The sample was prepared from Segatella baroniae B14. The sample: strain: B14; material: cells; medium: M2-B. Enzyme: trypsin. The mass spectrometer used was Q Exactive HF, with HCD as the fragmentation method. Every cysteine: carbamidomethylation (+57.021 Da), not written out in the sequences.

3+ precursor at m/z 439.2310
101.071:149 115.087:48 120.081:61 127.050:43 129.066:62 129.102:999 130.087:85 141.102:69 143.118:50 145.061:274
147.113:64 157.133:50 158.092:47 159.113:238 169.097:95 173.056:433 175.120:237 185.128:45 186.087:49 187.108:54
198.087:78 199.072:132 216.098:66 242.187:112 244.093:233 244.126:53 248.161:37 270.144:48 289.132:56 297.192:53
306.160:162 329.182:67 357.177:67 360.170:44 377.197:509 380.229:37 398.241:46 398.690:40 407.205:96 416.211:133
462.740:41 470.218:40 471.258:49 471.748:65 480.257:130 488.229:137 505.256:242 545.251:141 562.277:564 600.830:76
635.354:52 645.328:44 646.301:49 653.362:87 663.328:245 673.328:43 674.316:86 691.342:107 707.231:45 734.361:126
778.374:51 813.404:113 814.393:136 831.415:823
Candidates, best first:
#1 N[+0.9840]GALKPATGQAMR: secure
Mods: deamidation on N1; Calculated monoisotopic mass: 1314.6714 Da; Error: -0.2 ppm; Intensity explained: 72%; Backbone bonds with an ion: 12 of 12; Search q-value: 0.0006; Protein: Peptidyl-dipeptidase Dcp (dcp, D8DSV3)
Explained peaks:
101.071:149(immonium Q) 115.087:48(none) 120.081:61(none) 127.050:43(none) 129.066:62(int. GA) 129.102:999(none) 130.087:85(none) 141.102:69(int. PA-CO) 143.118:50(none) 145.061:274(a2)
147.113:64(none) 157.133:50(int. AL-CO) 158.092:47(y1-NH3) 159.113:238(none) 169.097:95(int. PA) 173.056:433(b2) 175.120:237(y1) 185.128:45(int. AL) 186.087:49(int. GQ) 187.108:54(none)
198.087:78(none) 199.072:132(none) 216.098:66(a3) 242.187:112(int. LK) 244.093:233(b3) 244.126:53(none) 248.161:37(none) 270.144:48(int. PAT) 289.132:56(y2-NH3) 297.192:53(int. KPA)
306.160:162(y2) 329.182:67(a4) 357.177:67(b4) 360.170:44(y3-NH3) 377.197:509(y3) 380.229:37(none) 398.241:46(int. KPAT) 398.690:40(none) 407.205:96(y8-H2O 2+) 416.211:133(y8 2+)
462.740:41(none) 470.218:40(none) 471.258:49(y9-H2O 2+) 471.748:65(y9-NH3 2+) 480.257:130(y9 2+) 488.229:137(y4-NH3) 505.256:242(y4) 545.251:141(y5-NH3) 562.277:564(y5) 600.830:76(y12 2+)
635.354:52(b7-H2O) 645.328:44(none) 646.301:49(y6-NH3) 653.362:87(b7) 663.328:245(y6) 673.328:43(none) 674.316:86(none) 691.342:107(none) 707.231:45(none) 734.361:126(y7)
778.374:51(none) 813.404:113(y8-H2O) 814.393:136(y8-NH3) 831.415:823(y8)